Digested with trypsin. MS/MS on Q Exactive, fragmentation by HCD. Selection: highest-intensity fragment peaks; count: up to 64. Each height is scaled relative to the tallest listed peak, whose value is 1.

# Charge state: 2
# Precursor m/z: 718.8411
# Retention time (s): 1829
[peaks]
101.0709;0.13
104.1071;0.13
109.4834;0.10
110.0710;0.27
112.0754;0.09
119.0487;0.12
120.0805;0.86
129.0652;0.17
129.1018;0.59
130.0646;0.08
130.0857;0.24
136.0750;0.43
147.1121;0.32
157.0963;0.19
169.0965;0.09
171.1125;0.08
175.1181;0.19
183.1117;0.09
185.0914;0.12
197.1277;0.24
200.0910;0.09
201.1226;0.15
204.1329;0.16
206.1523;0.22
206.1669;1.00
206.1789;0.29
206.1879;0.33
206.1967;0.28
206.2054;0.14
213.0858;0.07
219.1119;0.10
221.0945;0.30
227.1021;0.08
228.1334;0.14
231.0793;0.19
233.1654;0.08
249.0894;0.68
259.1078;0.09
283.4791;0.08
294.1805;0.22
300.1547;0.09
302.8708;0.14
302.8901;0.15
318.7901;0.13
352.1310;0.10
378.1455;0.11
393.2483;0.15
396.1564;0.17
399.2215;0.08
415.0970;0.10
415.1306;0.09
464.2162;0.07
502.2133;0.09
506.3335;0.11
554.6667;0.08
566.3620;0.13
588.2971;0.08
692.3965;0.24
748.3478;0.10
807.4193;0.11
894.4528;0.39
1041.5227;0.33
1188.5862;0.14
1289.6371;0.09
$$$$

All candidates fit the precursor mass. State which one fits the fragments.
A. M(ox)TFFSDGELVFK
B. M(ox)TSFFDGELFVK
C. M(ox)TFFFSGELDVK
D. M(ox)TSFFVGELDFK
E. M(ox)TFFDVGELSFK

Result: A, M(ox)TFFSDGELVFK.

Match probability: 0.99
Peak assignments:
imm F	120.0805
y1-H2O	129.1018
y1-NH3	130.0857
y1	147.1121
b2-CH4SO	185.0914
a2	221.0945
b2-H2O	231.0793
b2	249.0894
y2	294.1805
internal GEL	300.1547
b3-H2O	378.1455
y3	393.2483
b3	396.1564
internal GELV	399.2215
y4	506.3335
y6	692.3965
y7	807.4193
y8	894.4528
y9	1041.5227
y10	1188.5862
y11	1289.6371